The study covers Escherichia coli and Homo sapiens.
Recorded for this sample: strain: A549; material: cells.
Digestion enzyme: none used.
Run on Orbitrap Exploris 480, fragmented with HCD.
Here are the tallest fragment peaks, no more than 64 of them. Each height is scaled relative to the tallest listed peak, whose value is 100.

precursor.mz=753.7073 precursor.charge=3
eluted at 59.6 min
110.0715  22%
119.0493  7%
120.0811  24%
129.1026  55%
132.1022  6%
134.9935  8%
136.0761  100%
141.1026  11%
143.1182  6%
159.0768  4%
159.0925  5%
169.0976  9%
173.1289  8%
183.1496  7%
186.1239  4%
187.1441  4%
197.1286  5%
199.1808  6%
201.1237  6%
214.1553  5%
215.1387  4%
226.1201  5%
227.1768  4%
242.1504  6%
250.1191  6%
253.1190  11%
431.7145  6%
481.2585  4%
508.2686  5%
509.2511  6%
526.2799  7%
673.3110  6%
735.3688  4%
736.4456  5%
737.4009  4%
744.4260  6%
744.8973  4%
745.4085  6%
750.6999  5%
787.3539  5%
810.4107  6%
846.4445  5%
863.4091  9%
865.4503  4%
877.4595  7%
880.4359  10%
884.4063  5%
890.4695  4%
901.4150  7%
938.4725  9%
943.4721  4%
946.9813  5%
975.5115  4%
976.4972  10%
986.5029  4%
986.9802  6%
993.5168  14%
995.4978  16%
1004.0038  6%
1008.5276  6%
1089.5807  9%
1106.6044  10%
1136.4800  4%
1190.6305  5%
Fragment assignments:
110.0715,imm(H)
120.0811,imm(F)
136.0761,imm(Y)
159.0768,TG internal
186.1239,GK internal
187.1441,IT-28 internal
197.1286,IT-18 internal
199.1808,LI-28 internal
214.1553,a2
215.1387,IT internal
227.1768,LI internal
242.1504,b2
253.1190,y2
431.7145,b7-18^2+
508.2686,b4-18
509.2511,b4-17
526.2799,b4
810.4107,b14-17^2+
863.4091,b7-17
880.4359,b7
938.4725,b17-17^2+
946.9813,b17^2+
975.5115,b8-18
976.4972,b8-17
993.5168,b8
995.4978,b18-17^2+
1004.0038,b18^2+
1089.5807,b9-17
1106.6044,b9
1136.4800,y11-17
1190.6305,b10-17
Top hit: QLFHPEQLITGKEDAANNYA (prob. 45%); else QIFHPEQLITGKEDAANNYA (prob. 45%)
The sequence fits with Ile and with Leu.